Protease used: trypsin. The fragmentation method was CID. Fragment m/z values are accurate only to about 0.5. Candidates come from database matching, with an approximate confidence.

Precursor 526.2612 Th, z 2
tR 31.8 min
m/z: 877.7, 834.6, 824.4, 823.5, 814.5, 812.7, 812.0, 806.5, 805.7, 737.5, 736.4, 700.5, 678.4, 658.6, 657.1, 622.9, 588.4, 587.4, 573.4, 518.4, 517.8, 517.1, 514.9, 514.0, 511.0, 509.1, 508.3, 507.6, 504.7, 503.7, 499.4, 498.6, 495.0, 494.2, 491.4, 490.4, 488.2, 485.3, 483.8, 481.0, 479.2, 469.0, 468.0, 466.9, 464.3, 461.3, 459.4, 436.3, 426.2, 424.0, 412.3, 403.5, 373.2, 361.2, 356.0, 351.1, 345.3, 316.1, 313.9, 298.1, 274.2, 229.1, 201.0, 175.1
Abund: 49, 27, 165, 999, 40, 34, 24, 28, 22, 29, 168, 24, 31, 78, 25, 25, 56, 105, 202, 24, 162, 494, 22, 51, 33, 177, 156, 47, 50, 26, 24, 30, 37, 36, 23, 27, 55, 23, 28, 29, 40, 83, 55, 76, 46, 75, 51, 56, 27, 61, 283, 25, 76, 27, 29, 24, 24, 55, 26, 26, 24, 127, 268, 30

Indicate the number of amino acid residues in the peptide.
It contains 9 residues.

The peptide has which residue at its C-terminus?
The residue is arginine (R).

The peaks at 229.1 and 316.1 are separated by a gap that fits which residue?
A residue mass of 87.0, that of serine (S), matches the observed gap of 87.0.

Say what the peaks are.
175.1,y1 +R
274.2,y2 +V
345.3,y3 +A
459.4,y4 +N
573.4,y5 +N
736.4,y6 +Y
823.5,y7 +S
412.3,y7^2+
469.0,y8^2+ +I
229.1,b2 +DI
316.1,b3 +S
479.2,b4 +Y
806.5,y7-NH3
298.1,b3-H2O
461.3,b4-H2O
201.0,a2
517.1,prec-H2O^2+
737.5,y6 isotope
824.4,y7 isotope

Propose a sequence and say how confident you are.
DISYNNAVR
Posterior probability: 0.99

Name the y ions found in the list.
y1, y2, y3, y4, y5, y6, y7 and y8.